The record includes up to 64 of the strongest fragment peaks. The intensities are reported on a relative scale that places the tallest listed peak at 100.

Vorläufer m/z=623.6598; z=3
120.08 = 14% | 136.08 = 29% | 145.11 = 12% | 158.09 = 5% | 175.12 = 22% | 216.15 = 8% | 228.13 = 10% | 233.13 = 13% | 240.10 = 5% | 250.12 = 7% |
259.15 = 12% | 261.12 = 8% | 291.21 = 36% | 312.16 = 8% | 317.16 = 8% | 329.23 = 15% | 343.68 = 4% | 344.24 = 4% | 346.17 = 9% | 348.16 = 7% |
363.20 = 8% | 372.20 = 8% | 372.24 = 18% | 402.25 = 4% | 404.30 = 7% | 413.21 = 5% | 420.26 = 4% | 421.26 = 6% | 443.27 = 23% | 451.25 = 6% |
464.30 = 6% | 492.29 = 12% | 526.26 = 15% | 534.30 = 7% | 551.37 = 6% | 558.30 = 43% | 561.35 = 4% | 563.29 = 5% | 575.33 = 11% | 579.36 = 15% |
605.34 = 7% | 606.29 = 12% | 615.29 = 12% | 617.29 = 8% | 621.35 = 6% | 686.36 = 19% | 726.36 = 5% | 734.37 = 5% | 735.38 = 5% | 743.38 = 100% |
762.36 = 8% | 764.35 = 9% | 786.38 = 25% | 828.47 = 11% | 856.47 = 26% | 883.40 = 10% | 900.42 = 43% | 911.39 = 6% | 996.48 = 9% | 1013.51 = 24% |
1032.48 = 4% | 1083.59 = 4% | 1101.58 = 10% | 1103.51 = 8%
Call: (itraq4)-NLADQGIINYPYSTR 99%
PTMs: an iTRAQ 4-plex tag on the N-terminus; Calculated monoisotopic mass: 1867.9550 Da; Share of listed intensity explained: 65%; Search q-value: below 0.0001; Protein's organism: Mus musculus; Order not shown by the fragments: S13-T14
Peak assignments:
120.08 = 14% = n/a | 136.08 = 29% = imm. Y | 145.11 = 12% = tag ion | 158.09 = 5% = y1-NH3+ | 175.12 = 22% = y1+ | 216.15 = 8% = n/a | 228.13 = 10% = int(IN) | 233.13 = 13% = int(YP-CO) | 240.10 = 5% = n/a | 250.12 = 7% = n/a |
259.15 = 12% = b1+ | 261.12 = 8% = int(YP) | 291.21 = 36% = n/a | 312.16 = 8% = y5++ | 317.16 = 8% = n/a | 329.23 = 15% = n/a | 343.68 = 4% = n/a | 344.24 = 4% = a2+ | 346.17 = 9% = y3-NH3+ | 348.16 = 7% = int(PYS) |
363.20 = 8% = y3+ | 372.20 = 8% = n/a | 372.24 = 18% = b2+ | 402.25 = 4% = n/a | 404.30 = 7% = n/a | 413.21 = 5% = n/a | 420.26 = 4% = n/a | 421.26 = 6% = n/a | 443.27 = 23% = b3+ | 451.25 = 6% = n/a |
464.30 = 6% = n/a | 492.29 = 12% = n/a | 526.26 = 15% = y4+ | 534.30 = 7% = n/a | 551.37 = 6% = n/a | 558.30 = 43% = b4+ | 561.35 = 4% = n/a | 563.29 = 5% = n/a | 575.33 = 11% = n/a | 579.36 = 15% = n/a |
605.34 = 7% = n/a | 606.29 = 12% = y5-NH3+ | 615.29 = 12% = n/a | 617.29 = 8% = n/a | 621.35 = 6% = n/a | 686.36 = 19% = b5+ | 726.36 = 5% = b6-NH3+ | 734.37 = 5% = n/a | 735.38 = 5% = n/a | 743.38 = 100% = b6+ |
762.36 = 8% = n/a | 764.35 = 9% = n/a | 786.38 = 25% = y6+ | 828.47 = 11% = a7+ | 856.47 = 26% = b7+ | 883.40 = 10% = y7-NH3+ | 900.42 = 43% = y7+ | 911.39 = 6% = n/a | 996.48 = 9% = y8-NH3+ | 1013.51 = 24% = y8+ |
1032.48 = 4% = n/a | 1083.59 = 4% = b9+ | 1101.58 = 10% = n/a | 1103.51 = 8% = n/a

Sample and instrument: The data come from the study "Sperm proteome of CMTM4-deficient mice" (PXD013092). Derived from Mus musculus. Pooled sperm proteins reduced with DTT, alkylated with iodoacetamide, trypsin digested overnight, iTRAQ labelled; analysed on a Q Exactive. Experimental condition: material: sperm; itraq mix: Cmtm4 knockout and wild type. The protein sample was treated with trypsin for digestion. Instrument of acquisition: Q Exactive.